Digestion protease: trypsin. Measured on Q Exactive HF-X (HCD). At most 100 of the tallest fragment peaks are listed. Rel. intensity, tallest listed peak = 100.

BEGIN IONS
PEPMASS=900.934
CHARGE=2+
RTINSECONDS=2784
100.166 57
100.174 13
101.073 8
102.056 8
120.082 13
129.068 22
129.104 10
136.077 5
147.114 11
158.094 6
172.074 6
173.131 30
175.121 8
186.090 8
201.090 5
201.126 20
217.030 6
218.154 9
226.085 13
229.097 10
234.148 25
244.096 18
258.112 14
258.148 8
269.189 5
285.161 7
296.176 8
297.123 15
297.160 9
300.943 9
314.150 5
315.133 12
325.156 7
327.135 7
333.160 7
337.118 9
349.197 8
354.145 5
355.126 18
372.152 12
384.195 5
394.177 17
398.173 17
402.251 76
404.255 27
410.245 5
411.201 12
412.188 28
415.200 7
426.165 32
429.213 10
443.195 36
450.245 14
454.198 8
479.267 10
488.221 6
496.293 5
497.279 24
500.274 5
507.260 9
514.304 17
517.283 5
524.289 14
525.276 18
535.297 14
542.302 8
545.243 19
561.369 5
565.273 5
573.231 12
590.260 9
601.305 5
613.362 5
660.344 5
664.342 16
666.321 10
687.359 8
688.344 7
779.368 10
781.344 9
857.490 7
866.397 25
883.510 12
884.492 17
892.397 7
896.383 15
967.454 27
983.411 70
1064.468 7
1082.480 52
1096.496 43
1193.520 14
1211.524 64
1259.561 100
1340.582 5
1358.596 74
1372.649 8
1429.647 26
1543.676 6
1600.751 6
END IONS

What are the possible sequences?
SLGNGIYISDDTDTMAK
Reliability: 99%

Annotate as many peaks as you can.
y_1-H2O+ 129.104
immonium Y 136.077
y_1+ 147.114
a_2+ 173.131
b_2+ 201.126
y_2+ 218.154
internal-GNG 229.097
b_3+ 258.148
internal-LGN 285.161
y_3+ 349.197
b_5-H2O+ 411.201
b_5-NH3+ 412.188
b_5+ 429.213
y_4+ 450.245
a_6+ 514.304
b_6-H2O+ 524.289
b_6-NH3+ 525.276
b_6+ 542.302
y_5+ 565.273
y_6+ 666.321
b_7-H2O+ 687.359
b_7-NH3+ 688.344
y_7+ 781.344
y_8+ 896.383
y_9+ 983.411
y_10+ 1096.496
y_11+ 1259.561
y_12+ 1372.649
y_15+ 1600.751
Likely co-fragmented peptide: GAENAFEDTSDEMGLSK/2 at m/z 900.89, with b_2+ 129.068, y_2+ 234.148, b_3+ 258.112, y_4+ 404.255, b_5+ 443.195, y_5+ 535.297, b_6+ 590.260, y_6+ 664.342, y_7+ 779.368, y_8+ 866.397, y_9+ 967.454, y_10+ 1082.480, y_11+ 1211.524, y_12+ 1358.596, y_14+ 1543.676